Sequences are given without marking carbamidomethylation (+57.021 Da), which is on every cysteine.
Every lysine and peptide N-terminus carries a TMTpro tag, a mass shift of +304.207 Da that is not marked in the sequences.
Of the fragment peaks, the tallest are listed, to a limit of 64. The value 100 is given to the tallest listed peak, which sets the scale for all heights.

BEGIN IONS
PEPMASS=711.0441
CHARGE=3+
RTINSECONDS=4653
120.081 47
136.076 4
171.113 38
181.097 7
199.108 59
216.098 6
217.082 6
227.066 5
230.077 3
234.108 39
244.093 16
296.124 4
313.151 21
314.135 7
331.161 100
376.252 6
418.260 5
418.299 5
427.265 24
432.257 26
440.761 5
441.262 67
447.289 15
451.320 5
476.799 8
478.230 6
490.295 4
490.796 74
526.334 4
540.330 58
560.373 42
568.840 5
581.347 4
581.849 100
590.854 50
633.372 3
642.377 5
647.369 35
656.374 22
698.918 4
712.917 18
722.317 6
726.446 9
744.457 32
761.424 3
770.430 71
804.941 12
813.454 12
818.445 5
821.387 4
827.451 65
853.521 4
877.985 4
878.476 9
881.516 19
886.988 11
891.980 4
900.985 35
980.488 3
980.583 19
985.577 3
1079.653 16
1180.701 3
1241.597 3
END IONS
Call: AALPSHVVTMLDNFPTN, very high, 99%
Modified residues: only the fixed ones | Formula: C89[13C]7H152N22[15N]2O28S | Theoretical neutral mass: 2130.1104 Da | Precursor error: +0.0 ppm | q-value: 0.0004 | Protein: Citrate synthase, mitochondrial (Cs, Q9CZU6) | Residues: 145-161 | Organism: Mus musculus | Order not fixed by the main ion series: P4-S5, T16-N17
Interpreted peaks:
234.108: y2
331.161: y3
478.230: y4
376.252: b1
447.289: b2
560.373: b3
744.457: b5
881.516: b6
441.262: b6^2
980.583: b7
490.796: b7^2
1079.653: b8
540.330: b8^2
1180.701: b9
590.854: b9^2
656.374: b10^2
712.917: b11^2
770.430: b12^2
827.451: b13^2
900.985: b14^2
216.098: y2-18
217.082: y2-17
313.151: y3-18
314.135: y3-17
726.446: b5-18
432.257: b6-18^2
581.849: b9-18^2
647.369: b10-18^2
761.424: b12-18^2
818.445: b13-18^2
891.980: b14-18^2
853.521: a6
171.113: internal PT-28
181.097: internal PT-18
199.108: internal PT
230.077: internal DN
120.081: immonium F

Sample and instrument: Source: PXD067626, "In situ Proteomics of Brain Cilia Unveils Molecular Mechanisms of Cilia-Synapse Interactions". Organism(s): Mus musculus. Recorded for this sample: extract: streptavidin-enriched biotinylated proteins; fraction: fraction 9. Digestion protease: trypsin. Fragmentation | HCD.